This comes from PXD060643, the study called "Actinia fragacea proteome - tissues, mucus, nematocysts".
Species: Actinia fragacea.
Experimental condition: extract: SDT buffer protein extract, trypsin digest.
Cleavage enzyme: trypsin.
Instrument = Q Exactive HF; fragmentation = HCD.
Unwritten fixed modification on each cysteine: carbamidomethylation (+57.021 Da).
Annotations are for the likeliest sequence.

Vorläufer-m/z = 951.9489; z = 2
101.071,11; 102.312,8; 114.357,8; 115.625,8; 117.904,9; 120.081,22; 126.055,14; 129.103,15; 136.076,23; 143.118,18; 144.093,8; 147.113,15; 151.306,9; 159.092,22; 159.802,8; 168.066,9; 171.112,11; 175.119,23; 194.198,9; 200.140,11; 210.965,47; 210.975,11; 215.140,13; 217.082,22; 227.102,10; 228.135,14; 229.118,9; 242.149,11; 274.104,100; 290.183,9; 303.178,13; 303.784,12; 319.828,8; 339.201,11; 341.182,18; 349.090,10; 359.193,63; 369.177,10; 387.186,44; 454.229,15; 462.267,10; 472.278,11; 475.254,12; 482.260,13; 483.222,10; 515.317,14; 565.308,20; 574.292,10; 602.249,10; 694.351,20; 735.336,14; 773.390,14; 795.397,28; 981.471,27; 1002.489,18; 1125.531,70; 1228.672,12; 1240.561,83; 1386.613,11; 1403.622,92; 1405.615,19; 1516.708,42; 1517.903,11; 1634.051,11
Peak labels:
- 101.071: Q immonium
- 136.076: Y immonium
- 143.118: int GI-CO
- 159.092: W immonium
- 171.112: int GI
- 175.119: y1
- 200.140: int VQ-CO
- 217.082: b2
- 228.135: int VQ
- 274.104: b3
- 303.178: y2
- 359.193: a4
- 369.177: b4-H2O
- 387.186: b4
- 482.260: b5-H2O
- 565.308: y4
- 694.351: y5
- 795.397: y6
- 981.471: y7
- 1125.531: y9
- 1240.561: y10
- 1403.622: y11
- 1516.708: y12
Proposed peptides:
1. TDGILYDGSWTEYVQR (confidence 99%)
Formula: C85H123N21O29; Bond coverage: 12 of 15; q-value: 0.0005; Neutral mass: 1901.883 Da